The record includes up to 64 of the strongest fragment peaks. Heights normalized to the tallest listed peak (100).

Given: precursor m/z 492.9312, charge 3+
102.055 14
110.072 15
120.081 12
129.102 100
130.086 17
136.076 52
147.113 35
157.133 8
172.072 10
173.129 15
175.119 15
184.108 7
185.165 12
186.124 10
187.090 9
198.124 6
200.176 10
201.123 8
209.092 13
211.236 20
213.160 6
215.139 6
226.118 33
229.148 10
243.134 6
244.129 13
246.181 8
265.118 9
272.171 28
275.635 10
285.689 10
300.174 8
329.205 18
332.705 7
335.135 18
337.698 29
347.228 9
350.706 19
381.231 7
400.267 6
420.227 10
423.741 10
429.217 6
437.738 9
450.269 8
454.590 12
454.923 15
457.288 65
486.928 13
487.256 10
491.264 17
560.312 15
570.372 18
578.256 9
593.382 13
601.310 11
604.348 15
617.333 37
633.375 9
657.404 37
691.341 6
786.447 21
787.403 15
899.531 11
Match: DKNGYLESLGKPR (99%)
PTMs: none
Formula: C64H105N19O21
Precursor mass error: -1.0 ppm
Intensity explained: 53%
Species: Bacillus subtilis
Observed mass: 1475.772 Da
Residues whose order the peaks leave open: G4-Y5
Fragment matches: 102.055: imm. E; 136.076: imm. Y; 172.072: int NG; 173.129: int SL-CO; 175.119: y1; 186.124: int GK; 201.123: int SL; 215.139: int LE-CO; 226.118: b2-H2O; 229.148: y4^2; 243.134: int LE; 244.129: b2; 272.171: y2; 285.689: y5^2; 329.205: y6^2; 335.135: int NGY; 400.267: y3; 450.269: y8^2; 454.590: y12^3; 454.923: y12^3 iso1; 457.288: y4; 486.928: precursor-H2O^3; 487.256: precursor-NH3^3; 560.312: y10^2; 570.372: y5; 578.256: b5; 617.333: y11^2; 657.404: y6; 691.341: b6; 786.447: y7; 899.531: y8

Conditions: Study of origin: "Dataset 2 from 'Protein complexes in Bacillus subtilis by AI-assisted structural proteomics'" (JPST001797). Sample organism: Bacillus subtilis subsp. subtilis str. 168. Sample conditions: strain: 168; material: cell debris (insoluble fraction); treatment: in-cell crosslinking with DSSO; fraction: SCX 14. Cleaved with trypsin. MS instrument: Q Exactive HF.